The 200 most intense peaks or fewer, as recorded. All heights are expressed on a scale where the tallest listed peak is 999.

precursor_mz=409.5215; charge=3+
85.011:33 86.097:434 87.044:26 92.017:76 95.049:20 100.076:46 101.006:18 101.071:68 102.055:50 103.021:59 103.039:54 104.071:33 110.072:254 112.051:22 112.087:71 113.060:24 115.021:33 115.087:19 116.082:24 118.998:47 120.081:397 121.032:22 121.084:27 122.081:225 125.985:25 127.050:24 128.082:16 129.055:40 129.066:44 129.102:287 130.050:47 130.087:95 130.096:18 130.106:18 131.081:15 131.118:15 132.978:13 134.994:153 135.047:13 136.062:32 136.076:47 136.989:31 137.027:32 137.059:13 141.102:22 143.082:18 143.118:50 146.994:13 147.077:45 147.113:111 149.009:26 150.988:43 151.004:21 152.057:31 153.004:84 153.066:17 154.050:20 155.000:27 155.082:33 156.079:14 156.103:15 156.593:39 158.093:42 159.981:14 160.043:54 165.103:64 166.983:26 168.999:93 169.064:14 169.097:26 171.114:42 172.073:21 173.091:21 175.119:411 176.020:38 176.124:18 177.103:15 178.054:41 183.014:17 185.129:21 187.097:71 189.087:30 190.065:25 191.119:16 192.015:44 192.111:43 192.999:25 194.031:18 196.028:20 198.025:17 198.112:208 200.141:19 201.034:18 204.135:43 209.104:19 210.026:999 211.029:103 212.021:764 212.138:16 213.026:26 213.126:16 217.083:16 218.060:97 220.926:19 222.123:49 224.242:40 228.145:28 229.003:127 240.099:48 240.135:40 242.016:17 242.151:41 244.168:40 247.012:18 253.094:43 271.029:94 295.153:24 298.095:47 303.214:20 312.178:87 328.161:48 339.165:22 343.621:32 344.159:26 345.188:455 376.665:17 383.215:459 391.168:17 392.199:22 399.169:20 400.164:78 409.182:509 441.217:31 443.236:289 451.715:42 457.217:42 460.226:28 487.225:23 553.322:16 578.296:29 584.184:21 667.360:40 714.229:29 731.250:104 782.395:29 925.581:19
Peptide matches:
1. FC[Carbamidomethyl]HDNGIAHR (confident)
Molecular formula: C51H75N19O15S
Calculated mass: 1225.5411 Da
Matched intensity: 25%
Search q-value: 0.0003
Source protein: Serine/threonine-protein kinase PTK2/STK2 (PTK2, P47116)
Position in protein: 378-387
Precursor neutral mass: 1225.543 Da
Labelled peaks: [(86.097, "imm. L/I"), (110.072, "imm. H"), (112.087, "imm. R-NH3"), (120.081, "imm. F"), (121.084, "imm. F isotope"), (156.593, "y2^2+"), (158.093, "y1-NH3"), (175.119, "y1"), (176.124, "y1 isotope"), (192.111, "y3^2+"), (242.151, "int GIA"), (295.153, "y2-NH3"), (312.178, "y2"), (383.215, "y3"), (451.715, "y8-NH3^2+"), (460.226, "y8^2+"), (553.322, "y5"), (667.360, "y6"), (714.229, "b6-NH3"), (731.250, "b6"), (782.395, "y7")]

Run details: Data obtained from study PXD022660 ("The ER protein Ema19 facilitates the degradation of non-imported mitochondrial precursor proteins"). Species listed for the study: Chlamydomonas reinhardtii and Saccharomyces cerevisiae. Experimental condition: material: cell lysate; medium: full medium with 2% glucose; extract: GFP-Trap co-immunoprecipitation, on-bead tryptic digest. The protease used was trypsin. The data come from Q Exactive HF. The software merged each recognised isotope cluster into one peak at charge 1.